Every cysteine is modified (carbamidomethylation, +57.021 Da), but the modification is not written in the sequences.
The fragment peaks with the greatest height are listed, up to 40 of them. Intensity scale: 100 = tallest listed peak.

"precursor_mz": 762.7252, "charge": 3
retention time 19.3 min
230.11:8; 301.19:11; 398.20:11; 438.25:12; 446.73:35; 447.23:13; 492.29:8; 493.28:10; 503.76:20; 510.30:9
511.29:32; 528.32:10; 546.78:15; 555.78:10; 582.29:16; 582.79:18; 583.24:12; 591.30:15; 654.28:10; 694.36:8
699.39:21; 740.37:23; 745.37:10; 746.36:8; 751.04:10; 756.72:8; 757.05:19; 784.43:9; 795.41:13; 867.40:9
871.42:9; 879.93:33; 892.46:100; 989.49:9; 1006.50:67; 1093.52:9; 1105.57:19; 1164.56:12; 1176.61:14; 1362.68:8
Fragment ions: 892.46 -> y8; 1006.50 -> y9; 446.73 -> y8^2+; 879.93 -> y17^2+; 511.29 -> b5-NH3; 503.76 -> y9^2+; 757.05 -> prec-NH3^3+; 1105.57 -> y10; 582.79 -> b12-H2O^2+ isotope; 582.29 -> b12-H2O^2+; 591.30 -> b12^2+; 546.78 -> b11-H2O^2+; 1176.61 -> y11; 795.41 -> y7; 1164.56 -> b12-NH3; 438.25 -> y4; 398.20 -> y7^2+; 301.19 -> y3; 528.32 -> b5; 555.78 -> b11^2+; 871.42 -> y17-NH3^2+; 1093.52 -> b11-NH3; 989.49 -> y9-NH3; 510.30 -> b5-H2O; 230.11 -> b2; 756.72 -> prec-H2O^3+; 694.36 -> y6; 1362.68 -> y13
Top candidate: QTGKLPGNQGEAVNPTQQHGPK
Estimated confidence: high
Alternatives: none close
PTMs: none | Matched intensity: 79% | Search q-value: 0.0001 | Measured neutral mass: 2285.154 Da

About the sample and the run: The protease here was trypsin.